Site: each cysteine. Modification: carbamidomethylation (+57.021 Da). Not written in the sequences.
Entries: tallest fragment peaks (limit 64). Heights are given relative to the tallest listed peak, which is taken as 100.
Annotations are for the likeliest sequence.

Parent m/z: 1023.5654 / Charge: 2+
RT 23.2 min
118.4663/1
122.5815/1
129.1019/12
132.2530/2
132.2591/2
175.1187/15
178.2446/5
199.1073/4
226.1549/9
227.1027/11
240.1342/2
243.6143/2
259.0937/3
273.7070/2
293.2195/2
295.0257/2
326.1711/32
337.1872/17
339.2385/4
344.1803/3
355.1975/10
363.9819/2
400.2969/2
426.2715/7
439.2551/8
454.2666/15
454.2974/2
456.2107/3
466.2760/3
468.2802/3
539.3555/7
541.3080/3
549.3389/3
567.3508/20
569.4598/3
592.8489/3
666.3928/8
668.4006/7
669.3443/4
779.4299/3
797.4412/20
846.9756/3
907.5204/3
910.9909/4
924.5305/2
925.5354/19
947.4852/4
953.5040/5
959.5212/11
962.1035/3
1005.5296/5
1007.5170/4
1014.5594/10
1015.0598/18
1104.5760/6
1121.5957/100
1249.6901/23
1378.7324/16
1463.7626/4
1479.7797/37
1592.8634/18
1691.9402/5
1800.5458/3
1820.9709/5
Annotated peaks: 175.1187 -> y1+, 466.2760 -> y3+, 666.3928 -> y5+, 953.5040 -> y8+, 1121.5957 -> y10+, 1249.6901 -> y11+, 1378.7324 -> y12+, 1479.7797 -> y13+, 1592.8634 -> y14+, 1691.9402 -> y15+, 1820.9709 -> y16+, 910.9909 -> y16++, 959.5212 -> y17++, 226.1549 -> b2+, 355.1975 -> b3+, 454.2666 -> b4+, 567.3508 -> b5+, 668.4006 -> b6+, 797.4412 -> b7+, 925.5354 -> b8+, 1007.5170 -> y9-NH3+, 1104.5760 -> y10-NH3+, 337.1872 -> b3-H2O+, 549.3389 -> b5-H2O+, 779.4299 -> b7-H2O+, 907.5204 -> b8-H2O+, 1463.7626 -> b14-H2O+, 426.2715 -> a4+, 539.3555 -> a5+, 1014.5594 -> precursor-H2O++, 1015.0598 -> precursor-NH3++, 199.1073 -> int. PE-CO, 227.1027 -> int. PE, 326.1711 -> int. PEV, 344.1803 -> int. ITE, 439.2551 -> int. PEVI, 456.2107 -> int. PAGTE, 669.3443 -> int. PEVITE
Best hit: KPEVITEKPAGTETVYKR (confidence 0.99)
PTMs: none
Chemical formula: C91H152N24O29
Monoisotopic mass: 2045.1157 Da
Mass error: +0.3 ppm
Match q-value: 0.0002
Specificity: one end was not made by the enzyme

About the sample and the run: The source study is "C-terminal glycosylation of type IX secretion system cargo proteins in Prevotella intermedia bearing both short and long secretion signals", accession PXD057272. Organism(s): Prevotella intermedia ATCC 25611 = DSM 20706. Recorded for this sample: strain: ATCC 25611; medium: brain-heart infusion and tryptic soy broth with hemin, vitamin K and cysteine; time: 24 h growth. The digestion used trypsin. Instrument = Orbitrap Fusion Lumos.